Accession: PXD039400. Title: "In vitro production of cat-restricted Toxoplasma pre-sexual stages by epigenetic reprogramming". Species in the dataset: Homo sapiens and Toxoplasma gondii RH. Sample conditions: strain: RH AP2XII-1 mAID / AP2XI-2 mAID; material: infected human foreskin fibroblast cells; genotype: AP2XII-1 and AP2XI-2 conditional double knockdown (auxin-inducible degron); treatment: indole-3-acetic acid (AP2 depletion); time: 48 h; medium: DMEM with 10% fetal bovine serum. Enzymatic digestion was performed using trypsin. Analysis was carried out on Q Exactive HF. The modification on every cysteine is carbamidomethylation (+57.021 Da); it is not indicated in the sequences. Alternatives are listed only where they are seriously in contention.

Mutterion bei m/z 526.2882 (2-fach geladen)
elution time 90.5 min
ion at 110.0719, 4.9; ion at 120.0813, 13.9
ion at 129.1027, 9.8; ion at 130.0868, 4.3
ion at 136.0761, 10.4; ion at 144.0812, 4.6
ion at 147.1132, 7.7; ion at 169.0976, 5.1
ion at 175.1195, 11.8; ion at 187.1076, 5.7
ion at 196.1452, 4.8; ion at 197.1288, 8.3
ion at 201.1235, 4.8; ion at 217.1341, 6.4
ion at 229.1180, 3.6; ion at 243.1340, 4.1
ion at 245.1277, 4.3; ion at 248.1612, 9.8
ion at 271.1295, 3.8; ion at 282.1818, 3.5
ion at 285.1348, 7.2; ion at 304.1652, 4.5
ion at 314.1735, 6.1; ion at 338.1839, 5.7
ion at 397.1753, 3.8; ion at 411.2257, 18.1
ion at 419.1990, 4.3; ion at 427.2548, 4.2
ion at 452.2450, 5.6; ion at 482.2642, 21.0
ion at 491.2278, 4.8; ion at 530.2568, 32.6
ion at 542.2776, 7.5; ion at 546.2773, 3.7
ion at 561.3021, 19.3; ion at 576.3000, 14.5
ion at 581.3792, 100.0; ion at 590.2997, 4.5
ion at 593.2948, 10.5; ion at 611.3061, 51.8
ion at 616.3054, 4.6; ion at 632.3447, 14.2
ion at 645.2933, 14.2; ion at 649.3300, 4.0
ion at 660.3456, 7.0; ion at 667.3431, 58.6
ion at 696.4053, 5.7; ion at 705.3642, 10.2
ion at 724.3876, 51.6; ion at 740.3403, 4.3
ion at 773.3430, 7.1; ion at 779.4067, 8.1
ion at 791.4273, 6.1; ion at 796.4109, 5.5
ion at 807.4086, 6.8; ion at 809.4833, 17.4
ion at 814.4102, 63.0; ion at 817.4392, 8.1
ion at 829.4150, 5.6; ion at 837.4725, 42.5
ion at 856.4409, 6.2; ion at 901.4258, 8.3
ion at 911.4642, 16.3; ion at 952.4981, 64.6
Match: VDLIEAYTK, 99%
Modified residues: none
Molecular formula: C48H78N10O16
Mass error: +2.0 ppm
Intensity explained: 35%
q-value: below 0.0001
Protein match: aconitate hydratase (BN1205_067770, B9Q836)
Residues: 489-497
Neutral mass: 1050.562 Da
Order not fixed by the main ion series: none
Fragment assignments: 129.10 is y1-H2O, 130.09 is y1-NH3, 136.08 is imm(Y), 147.11 is y1, 187.11 is a2, 248.16 is y2, 314.17 is internal IEA, 411.23 is y3, 427.25 is internal LIEA, 482.26 is y4, 593.29 is y5-H2O, 611.31 is y5, 724.39 is y6, 837.47 is y7, 952.50 is y8